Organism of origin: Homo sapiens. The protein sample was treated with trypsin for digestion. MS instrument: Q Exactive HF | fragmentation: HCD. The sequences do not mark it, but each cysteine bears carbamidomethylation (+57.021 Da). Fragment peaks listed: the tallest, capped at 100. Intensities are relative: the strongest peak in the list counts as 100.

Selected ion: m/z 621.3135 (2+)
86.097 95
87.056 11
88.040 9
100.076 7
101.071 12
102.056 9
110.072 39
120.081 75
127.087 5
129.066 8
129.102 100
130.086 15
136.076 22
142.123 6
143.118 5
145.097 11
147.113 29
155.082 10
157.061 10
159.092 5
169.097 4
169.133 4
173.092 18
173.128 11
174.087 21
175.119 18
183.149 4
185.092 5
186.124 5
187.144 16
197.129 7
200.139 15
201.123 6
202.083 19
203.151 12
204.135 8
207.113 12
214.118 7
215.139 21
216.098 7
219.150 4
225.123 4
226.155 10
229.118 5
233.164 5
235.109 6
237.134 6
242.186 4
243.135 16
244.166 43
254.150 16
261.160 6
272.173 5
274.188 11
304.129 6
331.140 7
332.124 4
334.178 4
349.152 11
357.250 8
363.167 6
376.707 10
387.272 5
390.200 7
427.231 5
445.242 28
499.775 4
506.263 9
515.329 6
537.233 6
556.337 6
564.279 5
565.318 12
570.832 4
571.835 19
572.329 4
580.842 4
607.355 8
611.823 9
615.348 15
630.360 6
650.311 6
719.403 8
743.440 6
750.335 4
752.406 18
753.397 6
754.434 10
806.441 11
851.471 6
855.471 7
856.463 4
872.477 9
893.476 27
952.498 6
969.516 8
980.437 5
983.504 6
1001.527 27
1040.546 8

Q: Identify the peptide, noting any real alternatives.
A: NSFSSYAQLPK
Confidence in the match: 99%

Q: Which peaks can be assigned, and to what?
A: imm. L/I at 86.097 | a1 at 87.056 | imm. Q at 101.071 | imm. F at 120.081 | y1-H2O at 129.102 | y1-NH3 at 130.086 | imm. Y at 136.076 | y1 at 147.113 | a2 at 174.087 | b2 at 202.083 | y2-H2O at 226.155 | y2 at 244.166 | b3-H2O at 331.140 | b3-NH3 at 332.124 | b3 at 349.152 | y3 at 357.250 | internal YAQ at 363.167 | y6 at 719.403 | y7 at 806.441 | y8 at 893.476 | y9 at 1040.546

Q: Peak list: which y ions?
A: y1, y2, y3, y6, y7, y8 and y9.

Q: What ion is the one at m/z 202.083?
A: The peak at m/z 202.083 comes from b2, that is, the first 2 residues (NS), charge 1+.

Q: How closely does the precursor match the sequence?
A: Calculation gives m/z 621.3117, hence an error of +2.9 ppm.